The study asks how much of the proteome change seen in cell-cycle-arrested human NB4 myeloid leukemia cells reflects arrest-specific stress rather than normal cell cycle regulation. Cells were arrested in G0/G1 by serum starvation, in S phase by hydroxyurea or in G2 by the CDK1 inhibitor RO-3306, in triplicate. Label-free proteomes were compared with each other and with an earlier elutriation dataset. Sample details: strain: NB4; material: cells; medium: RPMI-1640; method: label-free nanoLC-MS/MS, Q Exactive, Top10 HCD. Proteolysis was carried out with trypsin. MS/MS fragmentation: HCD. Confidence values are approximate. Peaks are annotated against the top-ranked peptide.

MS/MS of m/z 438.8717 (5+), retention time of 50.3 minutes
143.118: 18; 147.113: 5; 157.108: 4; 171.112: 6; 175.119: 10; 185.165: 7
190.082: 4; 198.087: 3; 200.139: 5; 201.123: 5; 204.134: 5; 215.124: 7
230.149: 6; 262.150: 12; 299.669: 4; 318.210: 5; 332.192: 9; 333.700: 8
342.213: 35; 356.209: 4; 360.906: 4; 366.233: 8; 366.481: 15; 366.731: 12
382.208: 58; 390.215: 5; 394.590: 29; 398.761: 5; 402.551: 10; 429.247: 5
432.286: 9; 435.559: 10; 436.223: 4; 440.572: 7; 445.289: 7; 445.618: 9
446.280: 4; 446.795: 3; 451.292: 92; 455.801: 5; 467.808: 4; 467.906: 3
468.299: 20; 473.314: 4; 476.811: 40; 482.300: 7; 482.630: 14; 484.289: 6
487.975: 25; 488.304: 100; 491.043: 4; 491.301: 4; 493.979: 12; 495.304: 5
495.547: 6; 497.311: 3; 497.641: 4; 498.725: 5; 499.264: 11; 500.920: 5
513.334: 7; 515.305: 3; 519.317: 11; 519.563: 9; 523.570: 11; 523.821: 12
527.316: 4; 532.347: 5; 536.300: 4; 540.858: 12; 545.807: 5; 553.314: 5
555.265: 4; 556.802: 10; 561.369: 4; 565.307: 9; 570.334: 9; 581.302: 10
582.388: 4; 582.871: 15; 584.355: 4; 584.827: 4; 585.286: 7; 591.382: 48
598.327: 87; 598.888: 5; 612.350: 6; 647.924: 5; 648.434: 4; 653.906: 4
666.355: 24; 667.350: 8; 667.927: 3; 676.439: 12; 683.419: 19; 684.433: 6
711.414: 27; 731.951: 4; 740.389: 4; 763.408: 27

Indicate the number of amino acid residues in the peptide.
Residue count: 19.

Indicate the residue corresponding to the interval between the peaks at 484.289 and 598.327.
The two peaks differ by 114.038; this matches asparagine (N), residue mass 114.043.

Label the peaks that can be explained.
175.119 (y1), 476.811 (y8++), 318.210 (y8+++), 540.858 (y9++), 360.906 (y9+++), 591.382 (y10++), 394.590 (y10+++), 647.924 (y11++), 432.286 (y11+++), 676.439 (y12++), 451.292 (y12+++), 493.979 (y13+++), 484.289 (b4), 598.327 (b5), 299.669 (b5++), 711.414 (b6), 356.209 (b6++), 157.108 (y1-H2O), 342.213 (y3-NH3), 468.299 (y8-NH3++), 532.347 (y9-NH3++), 582.871 (y10-NH3++), 667.927 (y12-NH3++), 731.951 (y13-NH3++), 581.302 (b5-NH3), 185.165 (a2), 570.334 (a5), 683.419 (a6), 143.118 (int GI-CO), 171.112 (int GI), 230.149 (int TK), 499.264 (int LRDN)

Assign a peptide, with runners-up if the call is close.
VLRDNIQGITKPAIRRLAR (firm)

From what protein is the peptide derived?
Histone H4 (H4C1, P62805), residues 22 to 40.